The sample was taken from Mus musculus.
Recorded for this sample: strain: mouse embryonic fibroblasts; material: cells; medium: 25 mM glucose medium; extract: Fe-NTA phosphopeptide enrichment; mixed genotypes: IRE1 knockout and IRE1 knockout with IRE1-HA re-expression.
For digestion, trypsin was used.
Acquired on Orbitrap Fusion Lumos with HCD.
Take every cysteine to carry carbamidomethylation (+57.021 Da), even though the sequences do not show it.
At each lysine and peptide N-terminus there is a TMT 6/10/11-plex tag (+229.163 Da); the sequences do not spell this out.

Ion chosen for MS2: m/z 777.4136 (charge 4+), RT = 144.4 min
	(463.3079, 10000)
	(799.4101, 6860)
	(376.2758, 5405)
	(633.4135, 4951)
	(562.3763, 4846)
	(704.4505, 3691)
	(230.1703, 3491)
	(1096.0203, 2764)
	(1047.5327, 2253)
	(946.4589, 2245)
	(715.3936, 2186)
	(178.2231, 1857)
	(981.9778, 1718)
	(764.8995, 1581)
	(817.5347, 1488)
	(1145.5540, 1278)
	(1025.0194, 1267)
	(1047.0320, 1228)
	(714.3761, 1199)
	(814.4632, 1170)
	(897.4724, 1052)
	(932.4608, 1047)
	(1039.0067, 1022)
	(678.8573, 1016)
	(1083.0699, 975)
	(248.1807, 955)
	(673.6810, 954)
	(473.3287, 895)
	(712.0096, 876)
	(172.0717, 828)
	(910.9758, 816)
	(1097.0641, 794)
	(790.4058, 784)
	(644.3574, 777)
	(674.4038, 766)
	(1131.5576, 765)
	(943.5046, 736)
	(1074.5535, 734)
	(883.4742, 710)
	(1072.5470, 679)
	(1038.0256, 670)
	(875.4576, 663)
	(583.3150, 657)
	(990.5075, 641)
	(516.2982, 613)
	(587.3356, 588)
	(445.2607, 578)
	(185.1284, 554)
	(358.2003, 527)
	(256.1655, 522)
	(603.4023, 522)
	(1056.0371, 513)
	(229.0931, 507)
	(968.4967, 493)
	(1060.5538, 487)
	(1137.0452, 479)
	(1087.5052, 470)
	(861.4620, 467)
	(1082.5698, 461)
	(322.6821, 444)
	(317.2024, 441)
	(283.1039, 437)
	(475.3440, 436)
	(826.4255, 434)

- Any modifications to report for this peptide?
  Yes. To be listed: phosphorylation on S14.

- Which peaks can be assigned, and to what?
  y1 at 376.2758, y2 at 463.3079, y3 at 562.3763, y4 at 633.4135, y5 at 704.4505, y6 at 817.5347, y19^2+ at 1082.5698, b1 at 317.2024, b2 at 445.2607, b3 at 516.2982, b4 at 587.3356, b5 at 644.3574, b6 at 715.3936, b7 at 814.4632, b8 at 943.5046, b9 at 1072.5470, b11^2+ at 678.8573, b12^2+ at 714.3761, b13^2+ at 764.8995, b16^2+ at 946.4589, b17^2+ at 981.9778, b18^2+ at 1039.0067, b20^2+ at 1096.0203, b21^2+ at 1145.5540, b14-H3PO4^2+ at 799.4101, b16-H3PO4^2+ at 897.4724, b20-H3PO4^2+ at 1047.0320, b20-NH3^2+ at 1087.5052, b21-NH3^2+ at 1137.0452, NG internal at 172.0717, LA internal at 185.1284, NGG internal at 229.0931, LAA internal at 256.1655, whole tag at 230.1703, b20-H3PO4^2+ M+1 at 1047.5327, y19^2+ M+1 at 1083.0699

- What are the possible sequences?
  SQAAGAVEEQRATS[Phospho]PVANGGVLAAVSK (almost certain)

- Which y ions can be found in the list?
  y1, y2, y3, y4, y5, y6 and y19.